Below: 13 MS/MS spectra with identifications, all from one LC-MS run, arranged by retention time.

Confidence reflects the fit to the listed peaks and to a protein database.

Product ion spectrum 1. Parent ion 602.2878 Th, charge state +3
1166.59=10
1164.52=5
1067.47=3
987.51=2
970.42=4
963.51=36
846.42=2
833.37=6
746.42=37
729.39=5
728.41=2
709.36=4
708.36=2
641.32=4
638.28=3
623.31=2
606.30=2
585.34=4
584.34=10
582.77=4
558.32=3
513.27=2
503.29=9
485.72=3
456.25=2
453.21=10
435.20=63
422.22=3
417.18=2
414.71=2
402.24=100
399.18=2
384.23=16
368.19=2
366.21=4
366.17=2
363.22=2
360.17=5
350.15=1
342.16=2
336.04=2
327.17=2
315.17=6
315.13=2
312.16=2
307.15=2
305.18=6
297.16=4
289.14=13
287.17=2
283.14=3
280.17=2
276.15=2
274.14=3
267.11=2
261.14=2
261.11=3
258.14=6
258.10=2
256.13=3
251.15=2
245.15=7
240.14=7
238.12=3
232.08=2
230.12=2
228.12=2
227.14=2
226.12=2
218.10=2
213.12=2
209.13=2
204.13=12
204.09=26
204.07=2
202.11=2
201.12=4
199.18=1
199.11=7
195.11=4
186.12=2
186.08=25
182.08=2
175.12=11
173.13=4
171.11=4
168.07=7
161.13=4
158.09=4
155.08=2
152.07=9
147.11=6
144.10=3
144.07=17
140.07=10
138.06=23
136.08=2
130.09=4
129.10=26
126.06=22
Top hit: KEGPQTPPHGGGEQEEK - 0.90
Molecular formula: C75H117N23O29
Bond coverage: 9 of 16
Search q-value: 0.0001
Species: Kuenenia stuttgartiensis
Observed mass: 1803.842 Da
Assigned peaks: 147.11 -> y1 | 276.15 -> y2 | 360.17 -> y6++ | 833.37 -> y8 | 417.18 -> y8++ | 970.42 -> y9 | 485.72 -> y9++ | 1067.47 -> y10 | 1164.52 -> y11 | 582.77 -> y11++ | 258.14 -> b2 | 315.17 -> b3 | 641.32 -> b6 | 129.10 -> y1-H2O | 130.09 -> y1-NH3 | 240.14 -> b2-H2O | 297.16 -> b3-H2O | 623.31 -> b6-H2O | 312.16 -> b6-H2O++ | 287.17 -> a3

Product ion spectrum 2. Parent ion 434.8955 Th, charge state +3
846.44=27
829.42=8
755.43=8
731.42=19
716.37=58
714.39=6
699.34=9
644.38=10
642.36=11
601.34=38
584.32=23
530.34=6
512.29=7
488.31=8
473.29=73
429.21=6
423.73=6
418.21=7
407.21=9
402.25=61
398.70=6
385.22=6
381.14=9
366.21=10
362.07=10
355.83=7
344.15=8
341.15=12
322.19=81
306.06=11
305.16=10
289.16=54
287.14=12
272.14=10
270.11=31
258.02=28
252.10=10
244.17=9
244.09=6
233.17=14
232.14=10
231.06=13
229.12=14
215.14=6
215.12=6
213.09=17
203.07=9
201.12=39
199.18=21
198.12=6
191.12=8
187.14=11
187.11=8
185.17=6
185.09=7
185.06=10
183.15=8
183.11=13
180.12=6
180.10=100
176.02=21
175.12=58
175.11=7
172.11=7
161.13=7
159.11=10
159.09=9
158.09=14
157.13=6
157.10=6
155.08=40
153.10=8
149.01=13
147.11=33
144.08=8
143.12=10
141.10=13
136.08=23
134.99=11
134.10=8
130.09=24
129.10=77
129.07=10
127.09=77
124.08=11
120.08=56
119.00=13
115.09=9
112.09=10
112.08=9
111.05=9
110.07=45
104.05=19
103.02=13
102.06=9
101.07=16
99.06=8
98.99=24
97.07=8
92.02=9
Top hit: IDDLDSNLNKR - 0.85
Molecular formula: C53H91N17O21
Bond coverage: 7 of 10
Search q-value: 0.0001
Observed mass: 1301.665 Da
Assigned peaks: 175.12 -> y1 | 530.34 -> y4 | 644.38 -> y5 | 731.42 -> y6 | 366.21 -> y6++ | 846.44 -> y7 | 423.73 -> y7++ | 229.12 -> b2 | 344.15 -> b3 | 158.09 -> y1-NH3 | 714.39 -> y6-NH3 | 829.42 -> y7-NH3 | 201.12 -> a2 | 429.21 -> prec-NH3+++ | 112.09 -> R-NH3 immonium

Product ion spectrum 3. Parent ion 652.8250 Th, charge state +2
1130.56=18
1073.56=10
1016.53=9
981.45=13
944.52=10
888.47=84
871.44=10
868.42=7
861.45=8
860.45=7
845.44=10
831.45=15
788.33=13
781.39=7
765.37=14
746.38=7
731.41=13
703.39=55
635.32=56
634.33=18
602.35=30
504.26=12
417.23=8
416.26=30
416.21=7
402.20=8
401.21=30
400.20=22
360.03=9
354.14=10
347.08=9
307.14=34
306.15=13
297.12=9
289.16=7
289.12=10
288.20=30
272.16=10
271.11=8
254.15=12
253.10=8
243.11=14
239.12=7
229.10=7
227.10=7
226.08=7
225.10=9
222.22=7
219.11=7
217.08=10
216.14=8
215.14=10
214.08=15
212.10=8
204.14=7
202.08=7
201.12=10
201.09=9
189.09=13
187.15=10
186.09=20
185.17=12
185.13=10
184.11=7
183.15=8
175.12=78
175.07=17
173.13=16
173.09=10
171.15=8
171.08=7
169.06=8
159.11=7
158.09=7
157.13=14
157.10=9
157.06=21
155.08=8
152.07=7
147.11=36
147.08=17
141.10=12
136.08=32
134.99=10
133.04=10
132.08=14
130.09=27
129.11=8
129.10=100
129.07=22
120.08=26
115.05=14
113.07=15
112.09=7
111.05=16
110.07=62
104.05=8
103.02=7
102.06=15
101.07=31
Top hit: SSGGQGQTWQIR - 0.99
Molecular formula: C54H85N19O19
Bond coverage: 10 of 11
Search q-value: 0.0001
Species: Kuenenia stuttgartiensis
Observed mass: 1303.635 Da
Assigned peaks: 175.12 -> y1 | 288.20 -> y2 | 416.26 -> y3 | 602.35 -> y4 | 703.39 -> y5 | 831.45 -> y6 | 888.47 -> y7 | 1016.53 -> y8 | 1073.56 -> y9 | 1130.56 -> y10 | 175.07 -> b2 | 289.12 -> b4 | 158.09 -> y1-NH3 | 871.44 -> y7-NH3 | 157.06 -> b2-H2O | 214.08 -> b3-H2O | 271.11 -> b4-H2O | 147.08 -> a2 | 202.08 -> internal SGG | 243.11 -> internal GGQ | 101.07 -> Q immonium | 112.09 -> R-NH3 immonium

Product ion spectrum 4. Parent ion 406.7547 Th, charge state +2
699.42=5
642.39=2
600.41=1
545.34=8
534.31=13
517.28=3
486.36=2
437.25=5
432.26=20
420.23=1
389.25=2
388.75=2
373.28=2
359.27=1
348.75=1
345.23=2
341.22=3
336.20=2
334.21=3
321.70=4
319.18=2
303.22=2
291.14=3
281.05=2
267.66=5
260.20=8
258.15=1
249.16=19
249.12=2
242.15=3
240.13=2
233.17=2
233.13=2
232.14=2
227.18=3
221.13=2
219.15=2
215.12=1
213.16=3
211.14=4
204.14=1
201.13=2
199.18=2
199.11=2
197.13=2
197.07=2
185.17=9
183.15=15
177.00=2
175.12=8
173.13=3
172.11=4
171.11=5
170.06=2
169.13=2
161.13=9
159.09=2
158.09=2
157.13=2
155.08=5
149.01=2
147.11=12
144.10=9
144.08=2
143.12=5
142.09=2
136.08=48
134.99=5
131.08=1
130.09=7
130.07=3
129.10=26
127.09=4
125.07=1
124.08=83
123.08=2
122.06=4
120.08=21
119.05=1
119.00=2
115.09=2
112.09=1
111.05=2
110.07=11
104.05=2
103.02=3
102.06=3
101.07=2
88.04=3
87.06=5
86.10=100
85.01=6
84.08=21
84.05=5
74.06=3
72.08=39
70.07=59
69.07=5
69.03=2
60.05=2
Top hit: IGPLSLGR - 0.99
Molecular formula: C36H65N11O10
Bond coverage: 7 of 7
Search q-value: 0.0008
Species: Kuenenia stuttgartiensis
Observed mass: 811.495 Da
Assigned peaks: 175.12 -> y1 | 232.14 -> y2 | 345.23 -> y3 | 432.26 -> y4 | 545.34 -> y5 | 642.39 -> y6 | 321.70 -> y6++ | 699.42 -> y7 | 171.11 -> b2 | 158.09 -> y1-NH3 | 215.12 -> y2-NH3 | 143.12 -> a2 | 240.13 -> internal SLG-H2O | 258.15 -> internal SLG | 60.05 -> S immonium | 70.07 -> P immonium | 86.10 -> L/I immonium | 112.09 -> R-NH3 immonium

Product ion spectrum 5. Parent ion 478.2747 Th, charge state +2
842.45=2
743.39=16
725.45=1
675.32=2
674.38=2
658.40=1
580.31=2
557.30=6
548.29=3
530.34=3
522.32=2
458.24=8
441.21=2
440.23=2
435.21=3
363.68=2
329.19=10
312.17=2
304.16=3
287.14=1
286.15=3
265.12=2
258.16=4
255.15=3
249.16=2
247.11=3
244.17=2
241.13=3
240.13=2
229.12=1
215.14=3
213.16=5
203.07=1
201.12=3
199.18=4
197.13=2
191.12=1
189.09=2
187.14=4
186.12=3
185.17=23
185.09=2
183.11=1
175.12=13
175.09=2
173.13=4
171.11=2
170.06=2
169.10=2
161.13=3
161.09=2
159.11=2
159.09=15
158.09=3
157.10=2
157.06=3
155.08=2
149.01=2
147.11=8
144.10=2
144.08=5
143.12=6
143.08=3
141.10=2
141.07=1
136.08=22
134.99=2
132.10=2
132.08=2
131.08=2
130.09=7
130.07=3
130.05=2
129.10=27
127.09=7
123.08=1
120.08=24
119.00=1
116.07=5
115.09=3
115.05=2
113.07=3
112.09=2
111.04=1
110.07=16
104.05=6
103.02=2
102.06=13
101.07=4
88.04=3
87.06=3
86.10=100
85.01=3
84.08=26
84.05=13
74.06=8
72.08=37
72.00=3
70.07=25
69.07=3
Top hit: IVWVEGPR - 0.99
Molecular formula: C45H70N12O11
Bond coverage: 6 of 7
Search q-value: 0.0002
Observed mass: 954.535 Da
Assigned peaks: 175.12 -> y1 | 329.19 -> y3 | 458.24 -> y4 | 557.30 -> y5 | 743.39 -> y6 | 842.45 -> y7 | 213.16 -> b2 | 158.09 -> y1-NH3 | 255.15 -> y2-NH3 | 312.17 -> y3-NH3 | 440.23 -> y4-H2O | 441.21 -> y4-NH3 | 363.68 -> y6-NH3++ | 185.17 -> a2 | 127.09 -> internal GP-CO | 155.08 -> internal GP | 201.12 -> internal VE-CO | 229.12 -> internal VE | 258.16 -> internal VW-CO | 286.15 -> internal VW | 70.07 -> P immonium | 72.08 -> V immonium | 84.05 -> E-H2O immonium | 86.10 -> L/I immonium | 102.06 -> E immonium | 112.09 -> R-NH3 immonium | 159.09 -> W immonium

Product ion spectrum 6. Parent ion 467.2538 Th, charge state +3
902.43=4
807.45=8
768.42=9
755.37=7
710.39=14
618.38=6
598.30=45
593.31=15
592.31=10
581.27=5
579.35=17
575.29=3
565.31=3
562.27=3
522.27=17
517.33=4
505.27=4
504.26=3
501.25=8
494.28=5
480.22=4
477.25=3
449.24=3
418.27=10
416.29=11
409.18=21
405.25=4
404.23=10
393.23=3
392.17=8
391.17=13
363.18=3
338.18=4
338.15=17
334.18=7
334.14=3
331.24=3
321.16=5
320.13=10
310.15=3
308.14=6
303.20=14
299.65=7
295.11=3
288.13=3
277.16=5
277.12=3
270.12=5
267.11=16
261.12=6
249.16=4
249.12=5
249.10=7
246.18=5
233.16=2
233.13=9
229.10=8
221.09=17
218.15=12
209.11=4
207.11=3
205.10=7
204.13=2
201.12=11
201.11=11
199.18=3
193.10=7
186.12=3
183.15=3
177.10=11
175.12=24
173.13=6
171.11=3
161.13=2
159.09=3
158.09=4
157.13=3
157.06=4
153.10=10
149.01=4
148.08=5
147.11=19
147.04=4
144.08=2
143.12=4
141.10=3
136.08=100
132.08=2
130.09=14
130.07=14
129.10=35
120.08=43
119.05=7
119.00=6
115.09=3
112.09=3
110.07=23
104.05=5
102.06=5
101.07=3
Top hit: EHAALAPMYLGVK - 0.99
Molecular formula: C64H102N16O17S
Bond coverage: 11 of 12
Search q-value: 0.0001
Observed mass: 1398.740 Da
Assigned peaks: 147.11 -> y1 | 246.18 -> y2 | 303.20 -> y3 | 416.29 -> y4 | 579.35 -> y5 | 710.39 -> y6 | 807.45 -> y7 | 404.23 -> y7++ | 267.11 -> b2 | 338.15 -> b3 | 409.18 -> b4 | 205.10 -> b4++ | 522.27 -> b5 | 593.31 -> b6 | 129.10 -> y1-H2O | 130.09 -> y1-NH3 | 249.10 -> b2-H2O | 320.13 -> b3-H2O | 391.17 -> b4-H2O | 504.26 -> b5-H2O | 102.06 -> a1 | 310.15 -> a3 | 494.28 -> a5 | 565.31 -> a6 | 143.12 -> internal LG-CO | 171.11 -> internal LG | 201.11 -> internal PM-CO | 229.10 -> internal PM | 249.16 -> internal YL-CO | 277.16 -> internal YL | 295.11 -> internal MY | 334.18 -> internal YLG | 392.17 -> internal PMY | 393.23 -> internal HAAL | 562.27 -> internal PMYLG | 104.05 -> M immonium | 110.07 -> H immonium | 136.08 -> Y immonium

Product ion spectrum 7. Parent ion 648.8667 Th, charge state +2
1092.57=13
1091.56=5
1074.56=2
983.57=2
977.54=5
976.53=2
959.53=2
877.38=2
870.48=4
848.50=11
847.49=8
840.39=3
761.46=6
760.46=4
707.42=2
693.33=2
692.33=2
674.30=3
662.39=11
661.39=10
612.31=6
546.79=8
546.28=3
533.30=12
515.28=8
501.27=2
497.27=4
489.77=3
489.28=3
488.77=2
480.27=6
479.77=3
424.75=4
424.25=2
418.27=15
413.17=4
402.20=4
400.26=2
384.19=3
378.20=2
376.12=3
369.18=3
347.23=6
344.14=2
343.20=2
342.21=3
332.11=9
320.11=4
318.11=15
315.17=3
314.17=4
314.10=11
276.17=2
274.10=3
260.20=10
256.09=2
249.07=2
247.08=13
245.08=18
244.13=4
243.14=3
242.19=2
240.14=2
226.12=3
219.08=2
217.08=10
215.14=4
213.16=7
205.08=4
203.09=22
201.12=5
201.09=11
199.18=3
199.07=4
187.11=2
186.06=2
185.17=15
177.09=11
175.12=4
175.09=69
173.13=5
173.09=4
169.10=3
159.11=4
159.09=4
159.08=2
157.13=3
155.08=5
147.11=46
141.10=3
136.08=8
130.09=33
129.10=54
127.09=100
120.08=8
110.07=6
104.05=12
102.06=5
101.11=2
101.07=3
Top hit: AEILYGEVFKK - 0.95
Molecular formula: C62H97N13O17
Bond coverage: 5 of 10
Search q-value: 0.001
Species: Kuenenia stuttgartiensis
Observed mass: 1295.719 Da
Assigned peaks: 147.11 -> y1 | 707.42 -> y6 | 870.48 -> y7 | 983.57 -> y8 | 201.09 -> b2 | 314.17 -> b3 | 129.10 -> y1-H2O | 130.09 -> y1-NH3 | 173.09 -> a2 | 101.11 -> K immonium | 102.06 -> E immonium | 120.08 -> F immonium | 136.08 -> Y immonium

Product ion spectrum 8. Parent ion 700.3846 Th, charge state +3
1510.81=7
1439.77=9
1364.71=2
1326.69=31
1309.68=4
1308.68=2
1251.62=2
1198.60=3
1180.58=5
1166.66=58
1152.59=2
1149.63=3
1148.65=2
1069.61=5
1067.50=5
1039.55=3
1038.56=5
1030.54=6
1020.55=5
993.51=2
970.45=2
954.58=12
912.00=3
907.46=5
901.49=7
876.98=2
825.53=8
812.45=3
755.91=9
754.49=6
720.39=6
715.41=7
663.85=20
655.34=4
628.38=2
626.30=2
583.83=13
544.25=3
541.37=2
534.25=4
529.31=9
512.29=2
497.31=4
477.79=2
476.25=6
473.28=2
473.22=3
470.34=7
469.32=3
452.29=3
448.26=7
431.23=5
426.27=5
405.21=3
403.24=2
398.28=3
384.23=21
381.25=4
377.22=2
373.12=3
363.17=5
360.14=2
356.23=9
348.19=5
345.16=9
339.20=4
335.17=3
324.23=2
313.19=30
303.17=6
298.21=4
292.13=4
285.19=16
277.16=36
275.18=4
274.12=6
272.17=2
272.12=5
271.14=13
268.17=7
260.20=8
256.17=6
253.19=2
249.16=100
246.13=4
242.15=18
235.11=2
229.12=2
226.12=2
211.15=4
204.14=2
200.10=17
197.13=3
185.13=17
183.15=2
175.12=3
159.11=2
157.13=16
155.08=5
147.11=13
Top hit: YLAGAIAIC[Carbamidomethyl]PDEAGRAPLIK - 0.99
Molecular formula: C94H155N25O27S
Bond coverage: 16 of 19
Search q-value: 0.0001
Species: Kuenenia stuttgartiensis
Observed mass: 2098.132 Da
Assigned peaks: 147.11 -> y1 | 260.20 -> y2 | 470.34 -> y4 | 541.37 -> y5 | 754.49 -> y7 | 825.53 -> y8 | 954.58 -> y9 | 477.79 -> y9++ | 1069.61 -> y10 | 1166.66 -> y11 | 583.83 -> y11++ | 1326.69 -> y12 | 663.85 -> y12++ | 1439.77 -> y13 | 720.39 -> y13++ | 1510.81 -> y14 | 755.91 -> y14++ | 812.45 -> y15++ | 912.00 -> y18++ | 277.16 -> b2 | 348.19 -> b3 | 405.21 -> b4 | 476.25 -> b5 | 1030.54 -> b10 | 1148.65 -> y11-H2O | 1149.63 -> y11-NH3 | 1308.68 -> y12-H2O | 655.34 -> y12-NH3++ | 249.16 -> a2 | 377.22 -> a4 | 448.26 -> a5 | 157.13 -> internal LA-CO | 183.15 -> internal PL-CO | 185.13 -> internal LA | 200.10 -> internal AGA | 211.15 -> internal PL | 242.15 -> internal LAG | 246.13 -> internal IC[Carbamidomethyl]-CO | 256.17 -> internal AIA | 274.12 -> internal IC[Carbamidomethyl] | 298.21 -> internal IAI | 313.19 -> internal LAGA | 324.23 -> internal PLI | 345.16 -> internal AIC[Carbamidomethyl] | 373.12 -> internal C[Carbamidomethyl]PD

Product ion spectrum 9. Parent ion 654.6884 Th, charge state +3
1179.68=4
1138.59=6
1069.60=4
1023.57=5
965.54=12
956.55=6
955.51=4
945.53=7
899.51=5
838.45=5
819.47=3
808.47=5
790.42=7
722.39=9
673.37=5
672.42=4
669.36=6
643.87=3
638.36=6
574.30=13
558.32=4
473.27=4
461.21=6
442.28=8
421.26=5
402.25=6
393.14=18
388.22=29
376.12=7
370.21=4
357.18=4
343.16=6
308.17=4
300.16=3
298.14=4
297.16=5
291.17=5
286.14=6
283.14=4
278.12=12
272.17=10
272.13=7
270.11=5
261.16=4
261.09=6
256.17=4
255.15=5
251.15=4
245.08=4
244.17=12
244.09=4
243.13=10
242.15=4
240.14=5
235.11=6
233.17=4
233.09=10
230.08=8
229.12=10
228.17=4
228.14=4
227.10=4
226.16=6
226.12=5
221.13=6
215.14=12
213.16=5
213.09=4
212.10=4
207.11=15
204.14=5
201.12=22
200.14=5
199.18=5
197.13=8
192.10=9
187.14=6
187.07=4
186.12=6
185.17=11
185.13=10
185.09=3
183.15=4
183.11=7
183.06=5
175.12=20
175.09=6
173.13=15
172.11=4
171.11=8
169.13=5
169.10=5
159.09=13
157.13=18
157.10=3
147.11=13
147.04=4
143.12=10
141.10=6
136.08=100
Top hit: YNDIGILEVHGIHLPSGK - 0.99
Molecular formula: C89H140N24O26
Bond coverage: 11 of 17
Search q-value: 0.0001
Observed mass: 1961.043 Da
Assigned peaks: 147.11 -> y1 | 204.14 -> y2 | 291.17 -> y3 | 388.22 -> y4 | 251.15 -> y5++ | 638.36 -> y6 | 808.47 -> y8 | 945.53 -> y9 | 473.27 -> y9++ | 643.87 -> y12++ | 278.12 -> b2 | 393.14 -> b3 | 186.12 -> y2-H2O | 370.21 -> y4-H2O | 242.15 -> y5-H2O++ | 261.09 -> b2-NH3 | 376.12 -> b3-NH3 | 286.14 -> internal DIG | 308.17 -> internal HGI | 343.16 -> internal NDI | 421.26 -> internal GIHL | 136.08 -> Y immonium

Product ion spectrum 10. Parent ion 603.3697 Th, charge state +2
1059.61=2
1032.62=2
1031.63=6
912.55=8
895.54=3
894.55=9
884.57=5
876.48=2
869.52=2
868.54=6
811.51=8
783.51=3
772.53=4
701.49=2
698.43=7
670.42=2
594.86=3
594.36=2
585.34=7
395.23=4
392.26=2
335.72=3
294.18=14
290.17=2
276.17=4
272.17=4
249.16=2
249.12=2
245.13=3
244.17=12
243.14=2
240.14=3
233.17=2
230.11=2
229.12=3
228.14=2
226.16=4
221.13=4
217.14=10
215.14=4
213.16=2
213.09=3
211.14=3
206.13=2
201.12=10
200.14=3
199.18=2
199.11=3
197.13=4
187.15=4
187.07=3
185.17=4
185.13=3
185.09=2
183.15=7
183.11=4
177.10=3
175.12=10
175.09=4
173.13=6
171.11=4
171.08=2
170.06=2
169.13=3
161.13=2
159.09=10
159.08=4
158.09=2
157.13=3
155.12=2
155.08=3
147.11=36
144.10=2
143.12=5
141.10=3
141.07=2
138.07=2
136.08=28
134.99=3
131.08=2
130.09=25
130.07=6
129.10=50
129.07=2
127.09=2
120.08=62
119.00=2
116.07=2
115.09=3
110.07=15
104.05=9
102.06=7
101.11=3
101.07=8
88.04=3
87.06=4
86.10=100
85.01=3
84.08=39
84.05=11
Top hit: LSIRDILTFK - 0.99
Molecular formula: C56H96N14O15
Bond coverage: 6 of 9
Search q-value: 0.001
Species: Kuenenia stuttgartiensis
Observed mass: 1204.725 Da
Assigned peaks: 147.11 -> y1 | 294.18 -> y2 | 395.23 -> y3 | 201.12 -> b2 | 585.34 -> b5 | 698.43 -> b6 | 811.51 -> b7 | 912.55 -> b8 | 129.10 -> y1-H2O | 130.09 -> y1-NH3 | 276.17 -> y2-H2O | 183.11 -> b2-H2O | 894.55 -> b8-H2O | 173.13 -> a2 | 783.51 -> a7 | 594.36 -> prec-H2O++ | 594.86 -> prec-NH3++ | 187.15 -> internal LT-CO | 197.13 -> internal LT-H2O | 215.14 -> internal LT | 221.13 -> internal TF-CO | 229.12 -> internal DI | 249.12 -> internal TF | 84.08 -> K-NH3 immonium | 86.10 -> L/I immonium | 88.04 -> D immonium | 101.11 -> K immonium | 120.08 -> F immonium

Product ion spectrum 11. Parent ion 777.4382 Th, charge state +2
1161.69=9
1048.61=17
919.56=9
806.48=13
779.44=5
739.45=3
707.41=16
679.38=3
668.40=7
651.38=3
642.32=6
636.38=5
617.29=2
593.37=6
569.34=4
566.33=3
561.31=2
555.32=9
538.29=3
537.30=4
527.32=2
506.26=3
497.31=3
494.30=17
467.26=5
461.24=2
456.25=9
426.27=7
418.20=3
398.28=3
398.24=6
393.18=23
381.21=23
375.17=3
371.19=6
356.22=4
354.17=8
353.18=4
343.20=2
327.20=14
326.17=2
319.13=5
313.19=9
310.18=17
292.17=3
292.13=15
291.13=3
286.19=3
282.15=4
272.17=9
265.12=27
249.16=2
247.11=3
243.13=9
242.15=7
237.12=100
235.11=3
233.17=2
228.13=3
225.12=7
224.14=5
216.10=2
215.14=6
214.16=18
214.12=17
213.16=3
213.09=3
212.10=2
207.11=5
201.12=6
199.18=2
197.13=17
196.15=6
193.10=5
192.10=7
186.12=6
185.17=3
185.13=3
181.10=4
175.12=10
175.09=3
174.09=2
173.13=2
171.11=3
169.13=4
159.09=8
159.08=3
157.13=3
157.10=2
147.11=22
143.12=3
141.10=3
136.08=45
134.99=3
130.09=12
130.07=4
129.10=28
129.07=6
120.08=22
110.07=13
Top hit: TYQIELVNVIAYK - 0.99
Molecular formula: C73H116N16O21
Bond coverage: 11 of 12
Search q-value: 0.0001
Species: Kuenenia stuttgartiensis
Observed mass: 1552.862 Da
Assigned peaks: 147.11 -> y1 | 310.18 -> y2 | 381.21 -> y3 | 494.30 -> y4 | 593.37 -> y5 | 707.41 -> y6 | 806.48 -> y7 | 919.56 -> y8 | 1048.61 -> y9 | 1161.69 -> y10 | 265.12 -> b2 | 393.18 -> b3 | 506.26 -> b4 | 129.10 -> y1-H2O | 130.09 -> y1-NH3 | 292.17 -> y2-H2O | 636.38 -> y11-H2O++ | 247.11 -> b2-H2O | 375.17 -> b3-H2O | 617.29 -> b5-H2O | 237.12 -> a2 | 157.13 -> internal IA-CO | 185.13 -> internal IA | 185.17 -> internal LV-CO | 186.12 -> internal VN-CO | 207.11 -> internal AY-CO | 213.16 -> internal LV | 214.12 -> internal VN | 214.16 -> internal QI-CO | 215.14 -> internal IE-CO | 225.12 -> internal IE-H2O | 235.11 -> internal AY | 242.15 -> internal QI | 243.13 -> internal IE | 292.13 -> internal YQ | 313.19 -> internal VNV | 327.20 -> internal LVN | 353.18 -> internal QIE-H2O | 356.22 -> internal IEL | 371.19 -> internal QIE | 426.27 -> internal LVNV | 456.25 -> internal ELVN | 136.08 -> Y immonium

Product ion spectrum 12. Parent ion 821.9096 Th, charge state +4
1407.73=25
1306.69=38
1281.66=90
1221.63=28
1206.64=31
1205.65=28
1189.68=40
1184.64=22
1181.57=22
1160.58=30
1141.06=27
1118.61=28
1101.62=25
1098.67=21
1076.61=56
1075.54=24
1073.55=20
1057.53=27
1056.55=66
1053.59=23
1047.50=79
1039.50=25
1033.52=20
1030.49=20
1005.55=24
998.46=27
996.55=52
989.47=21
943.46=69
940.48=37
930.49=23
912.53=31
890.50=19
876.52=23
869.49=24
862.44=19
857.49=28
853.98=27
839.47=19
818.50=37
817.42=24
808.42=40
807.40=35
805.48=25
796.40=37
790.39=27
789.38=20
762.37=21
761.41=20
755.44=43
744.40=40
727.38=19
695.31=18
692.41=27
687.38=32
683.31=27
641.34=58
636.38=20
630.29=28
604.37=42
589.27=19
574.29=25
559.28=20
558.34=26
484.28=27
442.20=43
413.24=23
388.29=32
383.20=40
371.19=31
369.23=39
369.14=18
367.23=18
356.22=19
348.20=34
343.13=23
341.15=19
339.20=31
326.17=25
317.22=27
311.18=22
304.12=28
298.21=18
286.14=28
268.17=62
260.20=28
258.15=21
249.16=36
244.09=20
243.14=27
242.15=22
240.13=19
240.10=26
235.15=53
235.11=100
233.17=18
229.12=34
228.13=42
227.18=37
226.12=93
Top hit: AYLSGDTVVVSVVDDDQNTTSGQDTLTDKLK - 0.90
Molecular formula: C138H226N36O56
Bond coverage: 13 of 30
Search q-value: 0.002
Observed mass: 3283.609 Da
Assigned peaks: 260.20 -> y2 | 388.29 -> y3 | 604.37 -> y5 | 818.50 -> y7 | 1118.61 -> y10 | 1205.65 -> y11 | 1306.69 -> y12 | 1407.73 -> y13 | 761.41 -> y14++ | 1047.50 -> y19++ | 235.11 -> b2 | 348.20 -> b3 | 807.40 -> b8 | 1181.57 -> y22-NH3++ | 589.27 -> b6-H2O | 789.38 -> b8-H2O | 817.42 -> prec-H2O++++
Probable co-eluting peptide: TSDVAGDGTTTATVLAEAIFVEGLK, 3+, precursor 822.76. Ions: 304.12 -> b3 | 317.22 -> y3 | 692.41 -> y6 | 805.48 -> y7 | 876.52 -> y8 | 1076.61 -> y10 | 1189.68 -> y11

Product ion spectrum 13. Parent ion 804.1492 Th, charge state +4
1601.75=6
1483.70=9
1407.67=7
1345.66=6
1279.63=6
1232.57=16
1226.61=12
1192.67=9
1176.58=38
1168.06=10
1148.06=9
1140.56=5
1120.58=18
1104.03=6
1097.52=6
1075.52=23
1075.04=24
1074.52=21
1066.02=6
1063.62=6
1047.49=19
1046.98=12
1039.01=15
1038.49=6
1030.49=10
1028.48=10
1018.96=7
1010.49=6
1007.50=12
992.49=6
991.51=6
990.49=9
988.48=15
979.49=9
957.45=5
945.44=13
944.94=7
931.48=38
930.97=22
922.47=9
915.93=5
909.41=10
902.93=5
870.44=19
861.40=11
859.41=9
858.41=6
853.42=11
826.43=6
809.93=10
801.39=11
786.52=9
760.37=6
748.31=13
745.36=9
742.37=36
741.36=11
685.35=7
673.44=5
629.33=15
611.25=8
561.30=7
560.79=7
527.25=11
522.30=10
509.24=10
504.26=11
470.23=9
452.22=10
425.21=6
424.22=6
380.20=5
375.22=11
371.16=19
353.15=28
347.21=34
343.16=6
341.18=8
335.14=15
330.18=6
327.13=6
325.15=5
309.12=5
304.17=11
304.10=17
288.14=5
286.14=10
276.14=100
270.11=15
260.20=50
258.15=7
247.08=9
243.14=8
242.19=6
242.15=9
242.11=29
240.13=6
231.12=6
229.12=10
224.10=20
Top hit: AFGVEGTTVGFATDGANNRIDIHQGYFDLK - 0.99
Molecular formula: C143H213N39O46
Bond coverage: 16 of 29
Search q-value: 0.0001
Observed mass: 3212.568 Da
Assigned peaks: 260.20 -> y2 | 375.22 -> y3 | 522.30 -> y4 | 685.35 -> y5 | 742.37 -> y6 | 870.44 -> y7 | 1007.50 -> y8 | 504.26 -> y8++ | 1120.58 -> y9 | 560.79 -> y9++ | 809.93 -> y13++ | 930.97 -> y16++ | 988.48 -> y17++ | 1039.01 -> y18++ | 1074.52 -> y19++ | 1148.06 -> y20++ | 1176.58 -> y21++ | 276.14 -> b3 | 1047.49 -> b21++ | 1104.03 -> b22++ | 242.19 -> y2-H2O | 853.42 -> y7-NH3 | 990.49 -> y8-NH3 | 858.41 -> y14-NH3++ | 922.47 -> y16-NH3++ | 979.49 -> y17-H2O++ | 1030.49 -> y18-NH3++ | 1066.02 -> y19-NH3++ | 1168.06 -> y21-NH3++ | 745.36 -> b8-H2O | 1038.49 -> b21-H2O++ | 229.12 -> internal VE | 240.13 -> internal TVG-H2O | 258.15 -> internal TVG | 304.17 -> internal FGV | 343.16 -> internal GVEG | 561.30 -> y9++ isotope | 931.48 -> y16++ isotope

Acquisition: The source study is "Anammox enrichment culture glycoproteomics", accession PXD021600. The study's record names Candidatus Kuenenia stuttgartensis and Candidatus Brocadia sapporoensis. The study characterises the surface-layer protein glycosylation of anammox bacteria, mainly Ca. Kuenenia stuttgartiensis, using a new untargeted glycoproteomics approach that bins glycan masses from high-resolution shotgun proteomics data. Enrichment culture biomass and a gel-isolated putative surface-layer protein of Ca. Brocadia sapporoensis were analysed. Bead-beating lysis, TCA precipitation, reduction/alkylation, trypsin digestion, HLB desalting, optional ZIC glycopeptide enrichment or in-gel digestion; nanoLC C18 on Q Exactive Plus, DDA top10 (MS2 17K or 140K resolution). Experimental condition: material: enrichment culture biomass. Proteolysis: trypsin. Fragmented by HCD.